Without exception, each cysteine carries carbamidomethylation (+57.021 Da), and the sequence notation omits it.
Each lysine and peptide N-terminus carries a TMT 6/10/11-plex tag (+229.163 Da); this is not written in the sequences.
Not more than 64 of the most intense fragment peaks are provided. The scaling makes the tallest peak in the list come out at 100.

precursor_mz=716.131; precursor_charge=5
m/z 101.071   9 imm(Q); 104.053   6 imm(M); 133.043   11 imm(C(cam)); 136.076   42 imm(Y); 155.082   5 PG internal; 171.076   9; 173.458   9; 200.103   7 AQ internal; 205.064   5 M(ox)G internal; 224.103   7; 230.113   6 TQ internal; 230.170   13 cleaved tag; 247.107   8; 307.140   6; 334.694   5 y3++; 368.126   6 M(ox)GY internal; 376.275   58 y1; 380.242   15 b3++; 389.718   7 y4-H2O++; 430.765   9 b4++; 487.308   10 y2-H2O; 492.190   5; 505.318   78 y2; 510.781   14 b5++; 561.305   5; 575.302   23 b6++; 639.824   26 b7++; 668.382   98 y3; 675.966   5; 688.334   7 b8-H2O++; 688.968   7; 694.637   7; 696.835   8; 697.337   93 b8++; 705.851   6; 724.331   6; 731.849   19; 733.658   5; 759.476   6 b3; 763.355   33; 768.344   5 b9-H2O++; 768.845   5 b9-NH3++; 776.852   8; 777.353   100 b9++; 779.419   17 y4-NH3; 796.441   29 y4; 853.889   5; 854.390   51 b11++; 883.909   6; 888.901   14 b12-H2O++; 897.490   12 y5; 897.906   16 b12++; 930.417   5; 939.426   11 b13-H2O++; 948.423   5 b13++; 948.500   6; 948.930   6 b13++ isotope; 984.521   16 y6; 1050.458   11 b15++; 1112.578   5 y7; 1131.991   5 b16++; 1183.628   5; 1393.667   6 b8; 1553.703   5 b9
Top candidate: GKDTCEEDCPGSTM(ox)GYMAQSTQYEK
Confidence: 0.95
Calculated monoisotopic mass: 3575.6133 Da
Intensity explained: 83%
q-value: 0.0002
Protein: A-kinase anchor protein 4 (AKAP4, Q5JQC9)
Residues: 562-586
Protein's organism: Homo sapiens
Measured neutral mass: 3575.619 Da
Residues the ladder does not order: G1-D3, P10-G11, M14-G15, M17-A18

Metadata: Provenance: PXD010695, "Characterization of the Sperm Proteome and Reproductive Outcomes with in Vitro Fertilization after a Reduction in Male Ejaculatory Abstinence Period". The sample was taken from Homo sapiens. Sample details: material: sperm from semen; clinical group: normal. The proteins underwent trypsin digestion. For these measurements the instrument was Orbitrap Fusion and fragmentation was done by HCD.